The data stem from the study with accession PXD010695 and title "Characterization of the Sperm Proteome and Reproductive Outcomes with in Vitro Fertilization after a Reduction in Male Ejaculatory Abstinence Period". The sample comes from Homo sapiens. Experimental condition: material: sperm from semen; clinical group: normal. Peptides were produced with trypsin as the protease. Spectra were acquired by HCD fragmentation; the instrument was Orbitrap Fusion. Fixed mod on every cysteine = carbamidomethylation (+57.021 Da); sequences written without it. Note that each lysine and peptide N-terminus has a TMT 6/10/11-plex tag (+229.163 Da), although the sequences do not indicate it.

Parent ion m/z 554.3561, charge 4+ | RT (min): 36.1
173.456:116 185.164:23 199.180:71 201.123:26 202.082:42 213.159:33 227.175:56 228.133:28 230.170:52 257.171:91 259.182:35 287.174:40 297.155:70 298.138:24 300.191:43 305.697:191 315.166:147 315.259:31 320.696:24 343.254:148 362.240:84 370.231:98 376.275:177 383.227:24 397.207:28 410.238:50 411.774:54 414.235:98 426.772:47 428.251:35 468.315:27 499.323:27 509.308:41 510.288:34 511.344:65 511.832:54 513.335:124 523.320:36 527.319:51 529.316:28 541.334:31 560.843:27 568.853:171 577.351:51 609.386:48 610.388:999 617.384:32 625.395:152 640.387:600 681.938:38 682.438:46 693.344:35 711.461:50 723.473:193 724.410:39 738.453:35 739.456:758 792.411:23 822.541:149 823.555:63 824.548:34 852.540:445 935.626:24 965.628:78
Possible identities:
1. IPAEVLILNSIVLPHK | 0.99
Molecular formula: C99[13C]8H182N22[15N]2O25 | Precursor error: +1.6 ppm | Share of listed intensity explained: 85% | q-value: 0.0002 | Protein match: Mannose-1-phosphate guanylyltransferase regulatory subunit alpha (GMPPA, Q96IJ6) | Taxon: Homo sapiens | Measured neutral mass: 2213.395 Da
Explained peaks:
173.456 116 ?
185.164 23 internal VL-CO
199.180 71 internal LI-CO
201.123 26 internal SI
202.082 42 internal NS
213.159 33 internal VL
227.175 56 internal LI
228.133 28 internal LN
230.170 52 cleaved tag
257.171 91 y2 2+
259.182 35 ?
287.174 40 ?
297.155 70 internal LNS-H2O
298.138 24 internal PAE
300.191 43 internal SIV
305.697 191 y3 2+
315.166 147 internal LNS
315.259 31 a1
320.696 24 ?
343.254 148 b1
362.240 84 y4 2+
370.231 98 ?
376.275 177 y1
383.227 24 ?
397.207 28 internal PAEV
410.238 50 ?
411.774 54 y5 2+
414.235 98 internal NSIV
426.772 47 y13 4+
428.251 35 internal ILNS
468.315 27 y6 2+
499.323 27 ?
509.308 41 ?
510.288 34 ?
511.344 65 b3
511.832 54 y7 2+
513.335 124 y2
523.320 36 ?
527.319 51 ?
529.316 28 ?
541.334 31 ?
560.843 27 ?
568.853 171 y8 2+
577.351 51 ?
609.386 48 ?
610.388 999 y3
617.384 32 ?
625.395 152 y9 2+
640.387 600 b4
681.938 38 y10 2+
682.438 46 y10 2+ iso1
693.344 35 ?
711.461 50 a5
723.473 193 y4
724.410 39 ?
738.453 35 ?
739.456 758 b5
792.411 23 ?
822.541 149 y5
823.555 63 ?
824.548 34 a6
852.540 445 b6
935.626 24 y6
965.628 78 b7